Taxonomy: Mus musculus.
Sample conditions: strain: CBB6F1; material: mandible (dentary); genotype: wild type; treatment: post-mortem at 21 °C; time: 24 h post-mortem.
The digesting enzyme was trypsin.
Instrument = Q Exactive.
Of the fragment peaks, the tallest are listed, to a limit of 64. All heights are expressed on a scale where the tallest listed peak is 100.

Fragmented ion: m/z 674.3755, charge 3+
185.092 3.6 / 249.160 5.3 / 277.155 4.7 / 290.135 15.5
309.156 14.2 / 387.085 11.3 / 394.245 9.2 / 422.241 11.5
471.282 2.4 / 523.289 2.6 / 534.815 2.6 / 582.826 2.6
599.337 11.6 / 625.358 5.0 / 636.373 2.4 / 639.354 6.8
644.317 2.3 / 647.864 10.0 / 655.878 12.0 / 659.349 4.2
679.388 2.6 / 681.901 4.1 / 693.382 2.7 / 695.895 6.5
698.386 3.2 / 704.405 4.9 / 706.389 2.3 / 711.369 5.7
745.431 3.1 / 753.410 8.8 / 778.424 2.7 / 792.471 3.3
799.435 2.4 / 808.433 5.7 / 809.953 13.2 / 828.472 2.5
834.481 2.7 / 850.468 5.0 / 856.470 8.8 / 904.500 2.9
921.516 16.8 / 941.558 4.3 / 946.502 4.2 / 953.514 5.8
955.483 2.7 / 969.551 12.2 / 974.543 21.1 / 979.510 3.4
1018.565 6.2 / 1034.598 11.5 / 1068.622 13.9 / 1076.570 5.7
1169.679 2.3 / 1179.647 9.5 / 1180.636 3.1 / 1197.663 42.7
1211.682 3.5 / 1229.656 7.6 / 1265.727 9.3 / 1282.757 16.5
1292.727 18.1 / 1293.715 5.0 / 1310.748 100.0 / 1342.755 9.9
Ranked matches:
1) LYISKNHLVEIPPNLPSS - 99%
Chemical formula: C93H149N23O27
Precursor error: +2.6 ppm
Intensity explained: 61%
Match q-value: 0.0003
From protein: Biglycan (Bgn, P28653)
Organism: Mus musculus
Precursor neutral mass: 2020.105 Da
Residues the ladder does not order: L1-Y2, I3-H7, P13-N14, P16-S18
Peak identities: 290.135 is y3 | 711.369 is y7 | 277.155 is b2 | 856.470 is b7 | 969.551 is b8 | 1068.622 is b9 | 534.815 is b9²⁺ | 1197.663 is b10 | 599.337 is b10²⁺ | 1310.748 is b11 | 655.878 is b11²⁺ | 704.405 is b12²⁺ | 809.953 is b14²⁺ | 1179.647 is b10-H2O | 1180.636 is b10-NH3 | 1292.727 is b11-H2O | 1293.715 is b11-NH3 | 695.895 is b12-NH3²⁺ | 249.160 is a2 | 828.472 is a7 | 941.558 is a8 | 1282.757 is a11 | 185.092 is internal PS | 309.156 is internal PPN | 422.241 is internal IPPN